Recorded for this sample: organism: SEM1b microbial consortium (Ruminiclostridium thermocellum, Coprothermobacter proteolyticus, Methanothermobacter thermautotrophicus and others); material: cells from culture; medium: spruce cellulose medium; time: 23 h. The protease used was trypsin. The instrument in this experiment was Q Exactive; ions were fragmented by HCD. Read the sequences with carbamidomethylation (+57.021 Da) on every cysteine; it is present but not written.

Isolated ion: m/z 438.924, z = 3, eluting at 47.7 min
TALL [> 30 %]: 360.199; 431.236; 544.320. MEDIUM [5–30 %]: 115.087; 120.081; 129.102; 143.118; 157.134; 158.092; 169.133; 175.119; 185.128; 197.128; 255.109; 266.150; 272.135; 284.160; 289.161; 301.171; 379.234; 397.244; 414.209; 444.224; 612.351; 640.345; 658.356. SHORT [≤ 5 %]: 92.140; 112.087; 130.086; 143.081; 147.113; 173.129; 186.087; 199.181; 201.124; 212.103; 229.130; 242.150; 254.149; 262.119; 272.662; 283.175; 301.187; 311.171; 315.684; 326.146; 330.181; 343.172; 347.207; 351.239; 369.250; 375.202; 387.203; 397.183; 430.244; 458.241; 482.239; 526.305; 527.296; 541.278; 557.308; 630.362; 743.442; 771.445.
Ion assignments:
m/z 431.236: y4
m/z 360.199: y3
m/z 120.081: immonium F
m/z 169.133: a2
m/z 175.119: y1
m/z 157.134: int. IA-CO
m/z 272.135: y2-NH3
m/z 185.128: int. IA
m/z 284.160: b3
m/z 197.128: b2
m/z 266.150: b3-H2O
m/z 397.244: b4
m/z 379.234: b4-H2O
m/z 640.345: b7-H2O
m/z 158.092: y1-NH3
m/z 289.161: y2
m/z 115.087: int. AA-CO
m/z 658.356: b7
m/z 414.209: y4-NH3
m/z 343.172: y3-NH3
m/z 272.662: y5^2
m/z 771.445: b8
m/z 173.129: int. SI-CO
m/z 743.442: a8
m/z 143.081: int. AA
m/z 112.087: immonium R-NH3
m/z 262.119: int. FGG
m/z 201.124: int. SI
m/z 369.250: a4
m/z 375.202: int. IFGG
m/z 630.362: a7
m/z 526.305: b5-H2O
m/z 527.296: y5-NH3
m/z 186.087: int. AN
Candidates:
1) PVSIFGGIIAANR | 0.99
Mods: none
Formula: C60H99N17O16
Calculated monoisotopic mass: 1313.7456 Da
Explained intensity: 70%
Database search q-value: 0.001
Organism: Acetivibrio thermocellus
Measured neutral mass: 1313.750 Da